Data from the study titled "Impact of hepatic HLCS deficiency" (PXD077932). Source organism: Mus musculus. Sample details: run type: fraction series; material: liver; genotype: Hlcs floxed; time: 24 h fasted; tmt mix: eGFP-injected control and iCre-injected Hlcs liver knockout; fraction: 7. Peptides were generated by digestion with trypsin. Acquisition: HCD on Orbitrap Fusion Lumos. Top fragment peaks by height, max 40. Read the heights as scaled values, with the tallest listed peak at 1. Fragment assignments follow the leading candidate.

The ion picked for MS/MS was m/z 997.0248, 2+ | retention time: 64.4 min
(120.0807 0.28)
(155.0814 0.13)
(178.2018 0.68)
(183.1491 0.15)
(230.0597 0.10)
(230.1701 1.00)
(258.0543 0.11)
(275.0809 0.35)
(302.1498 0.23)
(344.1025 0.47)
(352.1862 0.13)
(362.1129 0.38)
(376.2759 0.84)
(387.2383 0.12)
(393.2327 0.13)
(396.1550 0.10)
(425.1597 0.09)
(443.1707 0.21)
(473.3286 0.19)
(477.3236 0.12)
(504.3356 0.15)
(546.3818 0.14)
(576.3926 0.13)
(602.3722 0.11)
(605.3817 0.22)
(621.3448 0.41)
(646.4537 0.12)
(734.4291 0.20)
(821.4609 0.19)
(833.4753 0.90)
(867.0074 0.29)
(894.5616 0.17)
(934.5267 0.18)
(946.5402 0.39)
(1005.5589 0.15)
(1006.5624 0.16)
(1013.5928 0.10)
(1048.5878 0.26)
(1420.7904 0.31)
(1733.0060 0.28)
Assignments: 230.1701 intact tag, 833.4753 y5, 376.2759 y1, 344.1025 b3-H2O, 362.1129 b3, 275.0809 b2, 120.0807 imm. F, 302.1498 int PGF, 605.3817 y3, 443.1707 b4-H2O, 934.5267 y6, 1006.5624 y7 iso1, 1005.5589 y7, 504.3356 y2, 258.0543 b2-NH3
Possible sequences:
1. C[Carbamidomethyl]NSVLPGFIATPMTQK[TMT6plex] - secure, 99%
Chemical formula: C85[13C]4H146N21[15N]O25S2
Bond coverage: 8 of 15
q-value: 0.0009
Organism: Mus musculus
Observed mass: 1992.035 Da